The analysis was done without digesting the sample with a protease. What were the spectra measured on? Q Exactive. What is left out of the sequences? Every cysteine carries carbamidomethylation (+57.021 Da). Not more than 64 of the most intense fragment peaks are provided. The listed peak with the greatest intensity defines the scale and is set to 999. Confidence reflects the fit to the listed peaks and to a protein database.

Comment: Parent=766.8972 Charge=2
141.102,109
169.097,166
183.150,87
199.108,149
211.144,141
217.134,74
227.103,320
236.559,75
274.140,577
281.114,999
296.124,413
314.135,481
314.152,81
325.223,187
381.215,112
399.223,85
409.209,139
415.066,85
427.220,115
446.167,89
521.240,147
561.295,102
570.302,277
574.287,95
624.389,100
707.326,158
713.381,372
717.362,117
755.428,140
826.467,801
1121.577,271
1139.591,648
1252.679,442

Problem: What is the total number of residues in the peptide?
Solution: Residue count: 13.

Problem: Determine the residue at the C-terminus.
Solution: It is aspartate (D).

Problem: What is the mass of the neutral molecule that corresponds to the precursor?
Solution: 1531.780 Da [(m/z − 1.00728) × 2].

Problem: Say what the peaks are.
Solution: 281.11 [y2 +FD]; 707.33 [y6]; 211.14 [b2 +LP]; 624.39 [b5 +VKW]; 755.43 [b6 +M]; 826.47 [b7 +A]; 1139.59 [b10 +PES]; 570.30 [b10++]; 1252.68 [b11 +I]; 1121.58 [b10-H2O]; 561.30 [b10-H2O++]; 183.15 [a2]; 141.10 [internal AP-CO]; 169.10 [internal AP]; 199.11 [internal PE-CO]; 227.10 [internal PE]; 296.12 [internal PES-H2O]; 314.14 [internal PES]; 325.22 [internal PVK]; 427.22 [internal PESI]; 574.29 [internal PESIF]; 713.38 [internal PVKWMA]

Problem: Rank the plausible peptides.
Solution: {"LPVKWMAPESIFD": 0.99}

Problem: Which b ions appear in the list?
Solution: b2, b5, b6, b7, b10 and b11.